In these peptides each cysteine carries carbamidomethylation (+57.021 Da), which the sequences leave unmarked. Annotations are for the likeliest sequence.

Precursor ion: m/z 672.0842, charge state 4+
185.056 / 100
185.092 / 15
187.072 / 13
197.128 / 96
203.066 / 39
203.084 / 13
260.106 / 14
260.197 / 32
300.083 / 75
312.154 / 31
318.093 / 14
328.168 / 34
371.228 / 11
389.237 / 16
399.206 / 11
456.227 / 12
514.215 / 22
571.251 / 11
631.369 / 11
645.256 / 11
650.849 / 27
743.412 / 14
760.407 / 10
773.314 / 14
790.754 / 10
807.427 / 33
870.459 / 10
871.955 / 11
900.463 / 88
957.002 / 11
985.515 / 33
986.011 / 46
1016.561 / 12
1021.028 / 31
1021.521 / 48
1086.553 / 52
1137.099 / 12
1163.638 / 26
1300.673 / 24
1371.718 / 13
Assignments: 260.197 (y2 +LK), 389.237 (y3 +E), 631.369 (y5 +LE), 760.407 (y6 +E), 1016.561 (y8 +QK), 1163.638 (y9 +F), 1300.673 (y10 +H), 650.849 (y10++), 1371.718 (y11 +A), 807.427 (y13++ +EI), 871.955 (y14++ +E), 900.463 (y15++ +G), 957.002 (y16++ +I), 985.515 (y17++ +G), 1021.028 (y18++ +A), 1086.553 (y19++ +M), 203.066 (b2 +DS), 318.093 (b3 +D), 514.215 (b5 +PV), 645.256 (b6 +M), 773.314 (b8 +AG), 371.228 (y3-H2O), 185.056 (b2-H2O), 300.083 (b3-H2O), 187.072 (int. GE), 197.128 (int. PV), 203.084 (int. MA), 260.106 (int. MAG), 312.154 (int. DPV), 328.168 (int. PVM), 399.206 (int. PVMA), 456.227 (int. PVMAG), 986.011 (y17++ M+1), 1021.521 (y18++ M+1)
Proposed sequence: DSDPVMAGIGEEIAHFQKELEELK (confidence 99%)
Modifications: none
Elemental formula: C117H185N29O41S
Explained intensity: 93%
Bonds covered: 17 of 23
Source protein: Nuclear pore complex protein Nup214 (NUP214, P35658)
Protein positions: 698-721
Protein's organism: Homo sapiens
Stretches of unproven order: D1-S2, P4-V5, E12-I13, Q17-K18, L20-E21, L23-K24

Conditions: Sampled organism(s): Homo sapiens. Sample conditions: material: cultured cells; fraction: HILIC fraction 13. Digest: trypsin. The peptide ions were fragmented by HCD.